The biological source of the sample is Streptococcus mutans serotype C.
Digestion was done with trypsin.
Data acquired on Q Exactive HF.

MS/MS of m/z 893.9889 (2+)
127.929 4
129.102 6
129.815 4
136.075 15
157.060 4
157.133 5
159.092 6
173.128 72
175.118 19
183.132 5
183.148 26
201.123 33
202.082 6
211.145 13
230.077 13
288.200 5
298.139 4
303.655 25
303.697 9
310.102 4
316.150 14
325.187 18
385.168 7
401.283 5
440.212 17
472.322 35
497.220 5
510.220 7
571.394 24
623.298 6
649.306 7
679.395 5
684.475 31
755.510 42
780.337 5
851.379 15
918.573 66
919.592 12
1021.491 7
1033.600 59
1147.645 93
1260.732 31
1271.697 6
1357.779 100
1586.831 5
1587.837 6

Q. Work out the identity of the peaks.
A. 175.118: y1 | 288.200: y2 | 401.283: y3 | 472.322: y4 | 571.394: y5 | 684.475: y6 | 755.510: y7 | 918.573: y8 | 1033.600: y9 | 1147.645: y10 | 1260.732: y11 | 1357.779: y12 | 679.395: y12(2+) | 1586.831: y14 | 201.123: b2 | 316.150: b3 | 298.139: b3-H2O | 510.220: b5-NH3 | 623.298: b6-NH3 | 851.379: b8-H2O | 173.128: a2 | 183.148: int. PL-CO | 202.082: int. DN-CO | 211.145: int. PL | 230.077: int. DN | 325.187: int. NPL | 440.212: int. IDNP | 136.075: Imm-Y | 1587.837: y14 iso1

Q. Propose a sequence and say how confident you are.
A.
- SIDNPLNDYALVALLR (0.99)